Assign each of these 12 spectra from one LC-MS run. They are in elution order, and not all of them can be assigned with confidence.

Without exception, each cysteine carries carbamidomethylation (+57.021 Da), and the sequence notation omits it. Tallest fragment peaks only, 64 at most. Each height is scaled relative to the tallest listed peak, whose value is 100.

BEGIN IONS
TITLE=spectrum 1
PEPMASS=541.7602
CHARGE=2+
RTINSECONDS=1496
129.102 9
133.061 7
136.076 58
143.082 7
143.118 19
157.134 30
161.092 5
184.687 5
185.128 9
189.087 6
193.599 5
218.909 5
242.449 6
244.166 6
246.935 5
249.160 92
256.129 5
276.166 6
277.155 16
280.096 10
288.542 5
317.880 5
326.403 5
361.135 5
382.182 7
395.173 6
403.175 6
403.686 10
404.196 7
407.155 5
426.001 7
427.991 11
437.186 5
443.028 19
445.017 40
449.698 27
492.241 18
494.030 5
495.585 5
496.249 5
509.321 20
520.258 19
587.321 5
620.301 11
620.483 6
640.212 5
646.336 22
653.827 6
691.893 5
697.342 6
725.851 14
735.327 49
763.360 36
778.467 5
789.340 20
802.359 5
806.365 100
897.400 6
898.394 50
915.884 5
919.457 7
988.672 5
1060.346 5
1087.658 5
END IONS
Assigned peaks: 806.365 [y6] | 249.160 [a2] | 136.076 [immonium Y] | 646.336 [y5] | 789.340 [y6-NH3] | 277.155 [b2] | 403.686 [y6++] | 129.102 [y1-H2O] | 404.196 [y3] | 919.457 [y7] | 403.175 [CAK[+43.0058] internal] | 395.173 [y6-NH3++] | 244.166 [y2] | 437.186 [b3]
Putative IDs:
1. YICAK[+43.0058]CPK - 0.90
Modified residues: carbamylation on K5; Intensity explained: 39%

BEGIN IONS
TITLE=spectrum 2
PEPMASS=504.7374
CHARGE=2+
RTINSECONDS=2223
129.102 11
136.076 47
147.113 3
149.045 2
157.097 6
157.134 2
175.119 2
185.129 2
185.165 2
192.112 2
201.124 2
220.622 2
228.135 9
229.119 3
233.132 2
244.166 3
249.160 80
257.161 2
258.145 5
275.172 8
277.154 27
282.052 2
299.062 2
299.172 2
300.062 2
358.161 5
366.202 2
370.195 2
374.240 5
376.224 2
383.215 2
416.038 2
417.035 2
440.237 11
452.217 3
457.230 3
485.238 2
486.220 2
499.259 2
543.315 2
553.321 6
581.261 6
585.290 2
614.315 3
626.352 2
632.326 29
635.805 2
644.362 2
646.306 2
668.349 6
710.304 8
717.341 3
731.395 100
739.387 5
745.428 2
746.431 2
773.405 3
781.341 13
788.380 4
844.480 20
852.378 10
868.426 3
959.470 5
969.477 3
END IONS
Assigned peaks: 781.341 [y7] | 129.102 [a1] | 852.378 [y8] | 228.135 [b2] | 710.304 [y6] | 581.261 [y5] | 157.097 [b1] | 788.380 [y8-CH4SO] | 147.113 [y1] | 717.341 [y7-CH4SO] | 452.217 [y4] | 299.172 [b3] | 646.306 [y6-CH4SO]
Putative IDs:
1. [+43.0058]-LAAEEAM[+15.9949]SK - 0.40

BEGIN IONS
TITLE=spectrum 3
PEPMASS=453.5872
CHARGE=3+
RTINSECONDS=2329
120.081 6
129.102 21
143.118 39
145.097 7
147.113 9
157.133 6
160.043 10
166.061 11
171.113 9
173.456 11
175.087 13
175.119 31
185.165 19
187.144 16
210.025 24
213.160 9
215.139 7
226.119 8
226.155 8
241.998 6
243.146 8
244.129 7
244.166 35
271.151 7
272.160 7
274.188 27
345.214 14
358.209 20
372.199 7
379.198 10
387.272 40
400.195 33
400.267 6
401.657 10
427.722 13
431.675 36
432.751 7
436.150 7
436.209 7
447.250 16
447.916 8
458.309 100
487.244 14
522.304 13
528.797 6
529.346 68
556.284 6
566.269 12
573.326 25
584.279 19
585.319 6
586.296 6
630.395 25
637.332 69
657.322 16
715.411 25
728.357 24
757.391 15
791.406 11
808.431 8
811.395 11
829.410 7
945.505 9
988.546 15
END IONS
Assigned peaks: 458.309 [y4] | 529.346 [y5] | 387.272 [y3] | 143.118 [a2] | 175.119 [y1] | 274.188 [y2] | 630.395 [y6] | 728.357 [b7] | 657.322 [b6] | 447.250 [p-H2O+++] | 811.395 [b8-H2O] | 945.505 [y9] | 171.113 [b2] | 226.119 [ATA-H2O internal] | 829.410 [b8] | 244.129 [ATA internal] | 585.319 [y11-H2O++]
Putative IDs:
1. GLNKDEATAAIVR via the M+1 peak - 0.99
Modified residues: none; Intensity explained: 40%

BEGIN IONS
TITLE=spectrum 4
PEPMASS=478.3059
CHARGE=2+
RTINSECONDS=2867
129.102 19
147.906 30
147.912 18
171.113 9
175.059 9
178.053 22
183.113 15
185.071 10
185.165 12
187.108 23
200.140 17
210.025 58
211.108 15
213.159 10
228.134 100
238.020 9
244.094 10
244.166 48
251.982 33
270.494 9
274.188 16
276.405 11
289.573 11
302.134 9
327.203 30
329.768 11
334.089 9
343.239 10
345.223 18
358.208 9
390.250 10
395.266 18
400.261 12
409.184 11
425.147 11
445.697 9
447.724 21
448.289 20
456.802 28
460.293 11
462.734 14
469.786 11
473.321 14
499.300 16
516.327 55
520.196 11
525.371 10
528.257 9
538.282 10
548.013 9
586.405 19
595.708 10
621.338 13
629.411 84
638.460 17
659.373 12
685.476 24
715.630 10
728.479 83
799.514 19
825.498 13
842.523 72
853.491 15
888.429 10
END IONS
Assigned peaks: 228.134 [b2] | 629.411 [y5] | 728.479 [y6] | 842.523 [y7] | 516.327 [y4] | 327.203 [b3] | 345.223 [y3] | 200.140 [a2] | 274.188 [y2] | 499.300 [y4-NH3] | 211.108 [b2-NH3] | 825.498 [y7-NH3] | 185.165 [VI-CO internal] | 213.159 [VI internal] | 171.113 [AV internal]
Putative IDs:
1. INVIK[+43.0058]AVR - 0.90
Modified residues: carbamylation on K5; Intensity explained: 42%

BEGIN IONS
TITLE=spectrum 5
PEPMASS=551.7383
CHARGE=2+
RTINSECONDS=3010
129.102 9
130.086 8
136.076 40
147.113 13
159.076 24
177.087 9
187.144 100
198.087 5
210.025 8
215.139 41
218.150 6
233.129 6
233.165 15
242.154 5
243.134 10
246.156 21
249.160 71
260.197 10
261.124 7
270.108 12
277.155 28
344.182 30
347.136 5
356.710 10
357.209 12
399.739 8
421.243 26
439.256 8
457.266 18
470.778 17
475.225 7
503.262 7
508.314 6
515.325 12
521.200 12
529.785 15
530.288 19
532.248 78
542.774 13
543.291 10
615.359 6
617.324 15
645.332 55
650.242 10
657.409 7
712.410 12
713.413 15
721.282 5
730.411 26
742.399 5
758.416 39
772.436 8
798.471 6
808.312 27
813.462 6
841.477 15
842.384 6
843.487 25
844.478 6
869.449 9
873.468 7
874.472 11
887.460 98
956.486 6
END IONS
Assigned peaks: -
Putative IDs: not identified

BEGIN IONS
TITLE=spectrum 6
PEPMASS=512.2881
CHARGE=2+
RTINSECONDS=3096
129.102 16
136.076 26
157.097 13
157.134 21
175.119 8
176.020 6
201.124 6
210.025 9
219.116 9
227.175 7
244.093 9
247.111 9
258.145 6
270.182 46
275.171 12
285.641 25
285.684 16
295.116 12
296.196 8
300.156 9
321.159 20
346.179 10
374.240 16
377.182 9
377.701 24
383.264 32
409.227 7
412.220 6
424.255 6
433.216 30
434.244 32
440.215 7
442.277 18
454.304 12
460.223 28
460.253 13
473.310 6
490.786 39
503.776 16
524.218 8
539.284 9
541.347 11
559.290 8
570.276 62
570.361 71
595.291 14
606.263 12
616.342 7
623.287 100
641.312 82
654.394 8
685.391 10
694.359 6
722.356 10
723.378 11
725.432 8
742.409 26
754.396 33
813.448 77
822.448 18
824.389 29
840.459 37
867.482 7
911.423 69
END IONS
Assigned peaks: 641.312 [y7] | 570.276 [y6] | 270.182 [b2] | 754.396 [y8] | 383.264 [b3] | 434.244 [y9++] | 433.216 [y5] | 285.641 [y6++] | 377.701 [y8++] | 321.159 [y7++] | 503.776 [p-NH3++] | 129.102 [a1] | 157.097 [b1] | 454.304 [b4] | 175.119 [y1] | 867.482 [y9]
Putative IDs:
1. [+43.0058]-ILLAHGSGGR - 0.85
Modified residues: carbamylation on the N-terminus; Intensity explained: 34%

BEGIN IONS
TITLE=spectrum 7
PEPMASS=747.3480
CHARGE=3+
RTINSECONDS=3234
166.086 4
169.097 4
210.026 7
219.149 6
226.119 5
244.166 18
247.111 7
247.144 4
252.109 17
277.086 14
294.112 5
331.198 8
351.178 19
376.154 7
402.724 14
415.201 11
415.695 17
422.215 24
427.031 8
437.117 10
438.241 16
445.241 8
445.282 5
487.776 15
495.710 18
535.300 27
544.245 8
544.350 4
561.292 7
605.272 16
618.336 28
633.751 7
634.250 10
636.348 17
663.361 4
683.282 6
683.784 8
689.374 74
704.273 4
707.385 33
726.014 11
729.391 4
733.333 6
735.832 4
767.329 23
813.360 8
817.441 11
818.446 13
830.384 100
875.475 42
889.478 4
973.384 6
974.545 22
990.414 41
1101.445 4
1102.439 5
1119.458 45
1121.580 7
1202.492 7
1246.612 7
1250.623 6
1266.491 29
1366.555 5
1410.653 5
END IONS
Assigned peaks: 830.384 [y7] | 689.374 [b7-H2O] | 1119.458 [y9] | 875.475 [b9] | 990.414 [y8] | 707.385 [b7] | 1266.491 [y10] | 618.336 [b6-H2O] | 535.300 [b5] | 422.215 [b4] | 767.329 [y13++] | 974.545 [b10] | 351.178 [b3] | 495.710 [y8++] | 244.166 [y2] | 252.109 [b2] | 636.348 [b6] | 415.695 [y7++] | 605.272 [y5] | 438.241 [b9++] | 487.776 [b10++] | 277.086 [M[+15.9949]E internal] | 402.724 [b8++] | 415.201 [PAVM[+15.9949] internal] | 726.014 [p-CH4SO+++] | 437.117 [M[+15.9949]EC internal] | 634.250 [y10++ iso1] | 445.241 [y4] | 813.360 [y7-NH3] | 544.245 [PAVM[+15.9949]E internal] | 331.198 [y3] | 683.784 [y11++ iso1] | 376.154 [VM[+15.9949]E internal] | 1202.492 [y10-CH4SO] | 633.751 [y10++] | 247.111 [VM[+15.9949] internal] | 561.292 [b11++] | 1121.580 [b11] | 1250.623 [b12] | 733.333 [y6] | 683.282 [y11++] | 973.384 [y8-NH3] | 1102.439 [y9-NH3] | 1410.653 [b13] | 226.119 [PQ internal] | 704.273 [PAVM[+15.9949]EC internal] | 1101.445 [y9-H2O] | 169.097 [AP internal]
Putative IDs:
1. [+43.0058]-AHVALTAPAVM[+15.9949]ECPQCNSPK - 0.50

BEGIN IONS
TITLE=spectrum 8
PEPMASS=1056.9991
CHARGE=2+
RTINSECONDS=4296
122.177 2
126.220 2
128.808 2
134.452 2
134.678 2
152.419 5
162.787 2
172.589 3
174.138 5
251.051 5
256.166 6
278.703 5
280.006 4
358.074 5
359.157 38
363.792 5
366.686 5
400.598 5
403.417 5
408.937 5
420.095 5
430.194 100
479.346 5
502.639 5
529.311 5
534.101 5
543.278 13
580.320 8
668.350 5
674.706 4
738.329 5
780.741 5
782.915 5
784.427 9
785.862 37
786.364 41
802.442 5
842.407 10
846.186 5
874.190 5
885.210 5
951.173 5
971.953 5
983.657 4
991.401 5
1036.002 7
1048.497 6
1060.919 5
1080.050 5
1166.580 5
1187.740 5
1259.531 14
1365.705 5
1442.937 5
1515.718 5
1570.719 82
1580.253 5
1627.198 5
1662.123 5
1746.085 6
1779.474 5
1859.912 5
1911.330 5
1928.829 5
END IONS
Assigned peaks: 430.194 [b4] | 1570.719 [y14] | 786.364 [y14++ iso1] | 359.157 [b3] | 785.862 [y14++] | 1259.531 [y11] | 543.278 [b5] | 842.407 [y15++] | 580.320 [y5]
Putative IDs:
1. [+43.0058]-SDLAIPTISCTESDGKYGR - 0.40

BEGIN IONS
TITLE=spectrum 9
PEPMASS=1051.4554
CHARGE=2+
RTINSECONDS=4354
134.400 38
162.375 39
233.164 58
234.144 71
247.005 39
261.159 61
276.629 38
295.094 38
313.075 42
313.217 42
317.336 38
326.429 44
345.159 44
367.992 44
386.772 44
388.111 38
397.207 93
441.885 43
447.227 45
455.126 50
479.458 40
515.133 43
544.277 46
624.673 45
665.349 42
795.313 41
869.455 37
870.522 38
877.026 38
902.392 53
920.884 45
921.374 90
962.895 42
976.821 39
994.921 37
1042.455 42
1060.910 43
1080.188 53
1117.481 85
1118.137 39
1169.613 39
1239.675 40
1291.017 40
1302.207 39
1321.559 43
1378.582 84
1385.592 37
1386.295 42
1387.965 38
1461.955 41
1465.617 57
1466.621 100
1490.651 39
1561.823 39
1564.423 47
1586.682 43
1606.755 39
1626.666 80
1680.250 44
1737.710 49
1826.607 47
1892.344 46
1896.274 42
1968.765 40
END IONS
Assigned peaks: 1466.621 [y13 iso1] | 397.207 [y3] | 1117.481 [y9] | 1378.582 [y12] | 234.144 [y2] | 261.159 [b2] | 233.164 [a2] | 1465.617 [y13] | 902.392 [y7] | 544.277 [y4] | 920.884 [y17++] | 1321.559 [y11] | 1042.455 [p-NH3++]
Putative IDs:
1. IFGSACSGGFTNNDEFYSK via the M+1 peak - 0.99
Modified residues: only the fixed ones; Intensity explained: 28%

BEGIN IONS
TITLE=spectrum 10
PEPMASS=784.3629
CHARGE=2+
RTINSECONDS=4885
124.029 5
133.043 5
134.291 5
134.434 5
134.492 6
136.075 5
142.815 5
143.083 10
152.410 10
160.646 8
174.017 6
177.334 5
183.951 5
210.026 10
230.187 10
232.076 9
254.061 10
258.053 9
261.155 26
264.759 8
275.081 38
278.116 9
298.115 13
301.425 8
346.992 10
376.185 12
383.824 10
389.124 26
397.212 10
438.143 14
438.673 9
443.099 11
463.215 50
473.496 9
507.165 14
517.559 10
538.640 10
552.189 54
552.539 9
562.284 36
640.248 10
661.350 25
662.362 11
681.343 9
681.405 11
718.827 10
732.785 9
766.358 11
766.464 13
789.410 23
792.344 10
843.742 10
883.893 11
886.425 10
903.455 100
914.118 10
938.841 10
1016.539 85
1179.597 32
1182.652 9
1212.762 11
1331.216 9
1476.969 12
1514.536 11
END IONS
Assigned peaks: 903.455 [y9] | 1016.539 [y10] | 552.189 [b4] | 463.215 [y5] | 275.081 [b2] | 562.284 [y6] | 1179.597 [y11] | 389.124 [b3] | 261.155 [y3] | 661.350 [y7] | 789.410 [y8] | 438.143 [CNY internal] | 376.185 [y4] | 886.425 [y9-NH3] | 718.827 [y13-NH3++] | 136.075 [immonium Y] | 133.043 [immonium C(cam)]
Putative IDs:
1. [+43.0058]-ACNYINQVVSDGGK - 0.90
Modified residues: carbamylation on the N-terminus; Intensity explained: 56%

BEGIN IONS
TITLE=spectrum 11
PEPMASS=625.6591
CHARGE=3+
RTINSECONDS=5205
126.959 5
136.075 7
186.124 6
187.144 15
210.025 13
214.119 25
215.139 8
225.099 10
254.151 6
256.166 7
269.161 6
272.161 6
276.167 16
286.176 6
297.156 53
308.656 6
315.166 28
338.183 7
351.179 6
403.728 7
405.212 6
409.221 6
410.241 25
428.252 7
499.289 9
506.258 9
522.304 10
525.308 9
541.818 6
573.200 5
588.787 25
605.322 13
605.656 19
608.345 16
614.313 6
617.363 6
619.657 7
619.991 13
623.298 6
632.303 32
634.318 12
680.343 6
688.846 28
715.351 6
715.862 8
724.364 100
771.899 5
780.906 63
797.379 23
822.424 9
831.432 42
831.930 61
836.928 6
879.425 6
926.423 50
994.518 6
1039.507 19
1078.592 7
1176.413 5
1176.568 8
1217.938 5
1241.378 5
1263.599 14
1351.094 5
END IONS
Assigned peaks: 724.364 [y12++] | 780.906 [y13++] | 831.930 [y14++ iso1] | 297.156 [b3-H2O] | 926.423 [y7] | 831.432 [y14++] | 632.303 [y10++] | 688.846 [y11++] | 315.166 [b3] | 410.241 [b4-H2O] | 588.787 [y9++] | 214.119 [b2] | 797.379 [y6] | 1039.507 [y8] | 276.167 [y2] | 187.144 [LT-CO internal] | 1263.599 [y10] | 619.991 [p-H2O+++ iso1] | 634.318 [y5] | 225.099 [SH internal] | 499.289 [b5] | 506.258 [y4] | 822.424 [y14-H2O++] | 1176.568 [y9] | 215.139 [LT internal] | 619.657 [p-H2O+++] | 136.075 [immonium Y] | 428.252 [b4] | 1078.592 [b10] | 338.183 [ISH internal] | 186.124 [a2] | 623.298 [y10-H2O++] | 254.151 [AIS-H2O internal] | 405.212 [y3] | 286.176 [TIA internal] | 272.161 [AIS internal] | 409.221 [AISH internal] | 308.656 [y5-H2O++] | 771.899 [y13-H2O++]
Putative IDs:
1. [+43.0058]-GLTIAISHIEYQTETR - 0.75

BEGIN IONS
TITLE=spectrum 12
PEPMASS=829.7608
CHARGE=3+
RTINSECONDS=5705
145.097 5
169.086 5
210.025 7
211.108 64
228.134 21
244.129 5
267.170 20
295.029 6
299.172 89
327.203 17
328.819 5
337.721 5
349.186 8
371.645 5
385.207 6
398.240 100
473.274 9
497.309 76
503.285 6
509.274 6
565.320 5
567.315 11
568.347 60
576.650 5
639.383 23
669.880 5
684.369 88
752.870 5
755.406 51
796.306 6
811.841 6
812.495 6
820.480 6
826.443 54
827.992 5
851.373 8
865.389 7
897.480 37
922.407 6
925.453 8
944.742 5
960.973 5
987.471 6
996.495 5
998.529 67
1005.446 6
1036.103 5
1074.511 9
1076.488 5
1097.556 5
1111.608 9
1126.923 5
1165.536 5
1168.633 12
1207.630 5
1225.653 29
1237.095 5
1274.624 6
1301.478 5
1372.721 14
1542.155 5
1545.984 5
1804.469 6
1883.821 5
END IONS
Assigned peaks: 398.240 [b4] | 299.172 [b3] | 684.369 [y7] | 497.309 [b5] | 998.529 [y11] | 568.347 [b6] | 826.443 [y9] | 755.406 [y8] | 897.480 [y10] | 1225.653 [y14] | 639.383 [b7] | 228.134 [b2] | 1372.721 [y15] | 1168.633 [y13] | 473.274 [y5] | 1111.608 [y12] | 987.471 [y22-NH3++] | 244.129 [TAA internal]
Putative IDs:
1. [+43.0058]-ALAVVAAGTCSAFGGITAAAPNPTGAK - 0.90
Modified residues: carbamylation on the N-terminus; Intensity explained: 68%

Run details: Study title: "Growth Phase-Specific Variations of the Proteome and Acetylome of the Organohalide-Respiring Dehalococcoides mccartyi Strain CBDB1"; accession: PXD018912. Sample species: Dehalococcoides mccartyi CBDB1. The study examines how the proteome and the lysine acetylome of the organohalide-respiring bacterium Dehalococcoides mccartyi strain CBDB1 change across growth phases when it grows on 1,2,3-trichlorobenzene. Triplicate cultures were harvested in exponential and stationary phase. A second experiment also covered the inoculum and a control culture without electron acceptor, alongside transcript quantification of reductive dehalogenase genes. The sample: strain: CBDB1; material: cells; medium: carbonate-buffered synthetic medium with acetate, hydrogen and 1,2,3-trichlorobenzene. enzyme=trypsin.